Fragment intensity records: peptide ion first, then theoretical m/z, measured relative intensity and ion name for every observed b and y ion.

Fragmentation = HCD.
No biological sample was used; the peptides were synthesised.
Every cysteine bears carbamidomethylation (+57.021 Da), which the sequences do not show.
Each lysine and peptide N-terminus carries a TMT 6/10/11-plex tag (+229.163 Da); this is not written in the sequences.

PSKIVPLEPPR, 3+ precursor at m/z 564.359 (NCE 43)
175.119 46 y1+
272.172 9 y2+
369.224 100 y3+
386.260 45 b3++
414.255 4 b2+
442.802 58 b4++
492.336 70 b5++
498.267 3 y4+
540.863 6 b6++
597.405 14 b7++
611.351 3 y5+
639.411 1 y9++
661.926 12 b8++
682.927 2 y10++
708.404 26 y6+
771.513 3 b3+
807.472 6 y7+
884.597 3 b4+
920.556 3 y8+
983.665 4 b5+

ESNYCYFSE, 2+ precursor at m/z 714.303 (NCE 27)
148.060 21 y1+
235.092 76 y2+
359.213 4 b1+
382.161 18 y3+
446.245 2 b2+
545.224 4 y4+
560.288 19 b3+
723.351 36 b4+
883.382 87 b5+
1046.445 100 b6+
1193.513 45 b7+
1280.546 3 b8+

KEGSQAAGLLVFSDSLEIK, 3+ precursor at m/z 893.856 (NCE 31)
358.739 1 b2++
376.276 20 y1+
489.360 16 y2+
494.795 4 b5++
530.314 9 b6++
565.832 14 b7++
594.343 32 b8++
618.402 17 y3+
650.885 74 b9++
707.427 100 b10++
731.486 9 y4+
756.961 75 b11++
818.518 14 y5+
830.495 22 b12++
874.011 9 b13++
931.525 17 b14++
933.545 14 y6+
975.041 12 b15++
988.583 1 b5+
1020.577 28 y7+
1031.583 6 b16++
1059.620 3 b6+
1096.104 13 b17++
1130.657 3 b7+
1152.646 7 b18++
1167.646 45 y8+
1187.678 3 b8+
1266.714 23 y9+
1300.763 7 b9+
1379.798 9 y10+
1413.847 4 b10+
1512.915 3 b11+
1549.904 3 y12+

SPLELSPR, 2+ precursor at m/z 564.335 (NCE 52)
175.119 72 y1+
272.172 50 y2+
317.202 100 b1+
359.204 11 y3+
414.255 6 b2+
472.288 21 y4+
527.339 38 b3+
601.330 4 y5+
656.382 43 b4+
714.414 2 y6+
769.466 2 b5+
811.467 5 y7+

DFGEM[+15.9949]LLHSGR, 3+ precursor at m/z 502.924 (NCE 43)
175.119 32 y1+
228.619 32 y4++
232.140 12 y2+
285.161 5 y5++
319.172 61 y3+
345.197 32 b1+
415.221 2 y7++
456.231 85 y4+
492.266 28 b2+
549.287 56 b3+
569.315 36 y5+
678.330 100 b4+
682.399 11 y6+
825.365 14 b5+
938.449 3 b6+

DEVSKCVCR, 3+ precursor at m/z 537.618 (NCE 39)
175.119 77 y1+
345.197 38 b1+
474.240 54 b2+
509.303 85 b5++
519.773 15 y6++
569.307 46 y7++
573.308 23 b3+
589.318 100 b6++
594.249 8 y4+
633.828 69 y8++
638.852 62 b7++
718.868 54 b8++

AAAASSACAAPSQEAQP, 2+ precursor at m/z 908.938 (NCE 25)
244.129 3 y2+
315.166 1 y3+
443.282 2 b3+
514.319 3 b4+
601.351 1 b5+
688.383 2 b6+
756.352 11 y7+
759.420 5 b7+
827.389 2 y8+
919.451 6 b8+
990.488 21 b9+
1061.525 100 b10+
1245.609 4 b12+
1373.668 3 b13+
1502.711 3 b14+
1573.748 5 b15+

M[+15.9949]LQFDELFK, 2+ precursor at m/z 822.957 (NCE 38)
376.276 100 y1+
377.206 48 b1+
490.290 14 b2+
523.344 78 y2+
618.348 13 b3+
636.428 46 y3+
765.471 87 y4+
880.498 38 y5+
1009.486 7 b6+
1027.566 35 y6+
1122.570 6 b7+
1155.625 20 y7+
1268.709 28 y8+

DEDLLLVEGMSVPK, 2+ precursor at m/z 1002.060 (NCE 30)
345.197 7 b1+
376.276 4 y1+
473.328 100 y2+
474.240 5 b2+
572.397 7 y3+
589.267 27 b3+
659.429 8 y4+
702.351 14 b4+
790.469 3 y5+
815.435 23 b5+
847.491 14 y6+
928.519 26 b6+
976.534 15 y7+
1027.587 17 b7+
1075.602 9 y8+
1156.630 11 b8+
1188.686 7 y9+
1213.651 4 b9+
1301.770 3 y10+
1344.692 3 b10+
1431.724 4 b11+
1530.792 4 b12+

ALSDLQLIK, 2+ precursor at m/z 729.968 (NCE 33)
301.207 48 b1+
376.276 82 y1+
414.291 32 b2+
489.360 40 y2+
501.323 13 b3+
602.444 35 y3+
616.350 100 b4+
843.586 60 y5+
857.493 50 b6+
958.613 15 y6+
970.577 52 b7+
1045.646 35 y7+
1083.661 39 b8+
1158.729 25 y8+

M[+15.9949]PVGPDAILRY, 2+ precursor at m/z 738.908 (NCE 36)
182.081 4 y1+
338.182 3 y2+
377.206 22 b1+
451.266 3 y3+
550.809 3 y10++
564.350 2 y4+
573.327 6 b3+
630.348 4 b4+
635.388 64 y5+
648.371 2 b10++
750.414 2 y6+
842.428 8 b6+
847.467 8 y7+
904.489 26 y8+
913.465 9 b7+
1003.557 7 y9+
1026.549 4 b8+
1100.610 100 y10+

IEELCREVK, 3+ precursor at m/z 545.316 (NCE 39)
238.176 2 y2++
343.254 33 b1+
376.276 100 y1+
380.748 10 y4++
460.763 8 y5++
472.297 45 b2+
475.344 59 y2+
515.781 24 b6++
517.305 60 y6++
580.303 16 b7++
581.826 29 y7++
601.339 85 b3+
604.387 46 y3+
629.837 6 b8++
646.348 25 y8++
714.424 39 b4+
874.454 8 b5+

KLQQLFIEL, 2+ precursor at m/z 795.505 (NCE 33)
374.229 1 y3+
478.818 21 b4++
535.360 53 b5++
587.428 3 b1+
608.895 100 b6++
665.437 51 b7++
700.512 2 b2+
729.958 42 b8++
828.571 2 b3+
956.629 3 b4+
1069.713 4 b5+
1216.782 4 b6+
1329.866 1 b7+

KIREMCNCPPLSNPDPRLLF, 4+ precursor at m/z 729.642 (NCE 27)
166.086 8 y1+
429.248 28 y7++
486.269 5 y8++
517.605 76 b8+++
549.956 31 b9+++
582.307 11 b10+++
620.002 39 b11+++
645.408 100 y5+
649.012 25 b12+++
683.380 17 y12++
687.027 20 b13+++
695.889 7 b7++
719.378 3 b14+++
757.720 16 b15+++
760.435 4 y6+
775.904 62 b8++
824.430 3 b9++
857.488 27 y7+
917.494 4 b19+++
929.499 14 b11++
971.531 8 y8+
973.015 14 b12++
1030.036 16 b13++
1058.563 16 y9+
1171.647 3 y10+
1268.700 6 y11+